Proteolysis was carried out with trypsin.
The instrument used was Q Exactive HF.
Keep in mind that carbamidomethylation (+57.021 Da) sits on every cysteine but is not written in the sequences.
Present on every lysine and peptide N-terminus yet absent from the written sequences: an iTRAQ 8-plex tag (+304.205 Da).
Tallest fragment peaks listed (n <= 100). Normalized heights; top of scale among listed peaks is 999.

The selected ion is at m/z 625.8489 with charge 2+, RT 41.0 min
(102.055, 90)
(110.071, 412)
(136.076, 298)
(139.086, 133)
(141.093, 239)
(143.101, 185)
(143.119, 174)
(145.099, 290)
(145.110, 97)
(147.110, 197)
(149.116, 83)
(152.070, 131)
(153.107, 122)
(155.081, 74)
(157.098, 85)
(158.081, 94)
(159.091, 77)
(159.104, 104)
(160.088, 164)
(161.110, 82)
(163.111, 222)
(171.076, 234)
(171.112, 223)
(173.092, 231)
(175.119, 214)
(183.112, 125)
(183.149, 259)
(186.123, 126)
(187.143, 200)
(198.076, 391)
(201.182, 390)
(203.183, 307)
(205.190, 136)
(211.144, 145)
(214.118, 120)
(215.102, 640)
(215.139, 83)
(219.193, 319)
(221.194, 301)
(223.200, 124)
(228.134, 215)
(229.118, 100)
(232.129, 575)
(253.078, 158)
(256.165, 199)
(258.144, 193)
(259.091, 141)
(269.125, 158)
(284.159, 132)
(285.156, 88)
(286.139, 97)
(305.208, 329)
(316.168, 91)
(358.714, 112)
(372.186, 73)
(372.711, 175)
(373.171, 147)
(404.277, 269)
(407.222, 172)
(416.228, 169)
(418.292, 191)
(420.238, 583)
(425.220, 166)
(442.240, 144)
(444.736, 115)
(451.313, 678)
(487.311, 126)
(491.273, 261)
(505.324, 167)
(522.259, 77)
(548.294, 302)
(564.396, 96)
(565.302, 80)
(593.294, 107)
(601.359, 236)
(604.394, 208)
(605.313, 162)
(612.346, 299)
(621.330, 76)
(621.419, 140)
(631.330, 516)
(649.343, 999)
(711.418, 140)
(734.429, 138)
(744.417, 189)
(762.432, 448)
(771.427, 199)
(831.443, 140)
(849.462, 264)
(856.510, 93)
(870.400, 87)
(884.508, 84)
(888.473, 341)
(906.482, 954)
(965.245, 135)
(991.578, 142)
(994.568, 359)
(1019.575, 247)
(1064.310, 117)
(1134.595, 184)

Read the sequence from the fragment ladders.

For the precursor at m/z 625.8489 in charge state 2+, the neutral mass is 1249.683 Da.

The b-ion series, read from the N-terminus, with a start of 1.007 (one proton):
b1 420.238: +419.231 = D with the terminal +304.21
b2 491.273: +71.035 = A
b3 548.294: +57.021 = G
b4 649.343: +101.049 = T
b5 762.432: +113.089 = L/I
b6 849.462: +87.030 = S
b7 906.482: +57.020 = G
b8 1019.575: +113.093 = L/I
From the end of the b ladder to the whole peptide (MH+, less water): 213.10 = a gap that fits G + R, or N + V (order open)

Partial sequence: DAGTLSGL[213.10 Da]. Mass does not tell L from I, so L stands for either.

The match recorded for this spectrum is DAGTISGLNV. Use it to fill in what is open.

213.10: NV, 213.111 by calculation
Peptide mass: 1249.682 Da (calculated).

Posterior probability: 0.99
Fragment assignments:
| m/z | ion |
|---|---|
| 214.118 | y2-H2O |
| 215.102 | y2-NH3 |
| 232.129 | y2 |
| 258.144 | ISG internal |
| 285.156 | GLN internal |
| 372.186 | SGLN internal |
| 420.238 | b1 |
| 491.273 | b2 |
| 548.294 | b3 |
| 631.330 | b4-H2O |
| 649.343 | b4 |
| 734.429 | a5 |
| 744.417 | b5-H2O |
| 762.432 | b5 |
| 831.443 | y9 |
| 849.462 | b6 |
| 888.473 | b7-H2O |
| 906.482 | b7 |
| 1019.575 | b8 |